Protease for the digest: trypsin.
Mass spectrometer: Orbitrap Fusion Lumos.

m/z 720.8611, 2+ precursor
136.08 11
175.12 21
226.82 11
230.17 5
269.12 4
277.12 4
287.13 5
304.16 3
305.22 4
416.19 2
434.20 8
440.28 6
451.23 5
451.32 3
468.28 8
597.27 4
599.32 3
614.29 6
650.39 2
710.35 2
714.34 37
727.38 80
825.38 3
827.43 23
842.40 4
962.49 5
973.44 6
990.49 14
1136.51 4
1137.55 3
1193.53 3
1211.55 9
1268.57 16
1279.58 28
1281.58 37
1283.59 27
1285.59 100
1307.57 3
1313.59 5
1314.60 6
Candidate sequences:
* [TMTpro]-YMDLYFER - 0.99
Modifications: a TMTpro tag on the N-terminus
Chemical formula: C61[13C]7H98N12[15N]2O18S
Theoretical neutral mass: 1439.7080 Da
Precursor error: -0.2 ppm
Explained intensity: 50%
Bonds covered: 7 of 7
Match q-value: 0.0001
Order not fixed by the main ion series: none
Annotation:
727.38: y_5
714.34: b_3
827.43: b_4
175.12: y_1
990.49: b_5
136.08: imm(Y)
468.28: b_1
434.20: y_3-NH3
973.44: y_7
440.28: a_1
614.29: y_4
451.23: y_3
962.49: a_5
287.13: y_2-NH3
277.12: int(FE)
842.40: y_6
597.27: y_4-NH3
305.22: intact tag
1137.55: b_6
825.38: y_6-NH3
304.16: y_2
599.32: b_2
710.35: y_5-NH3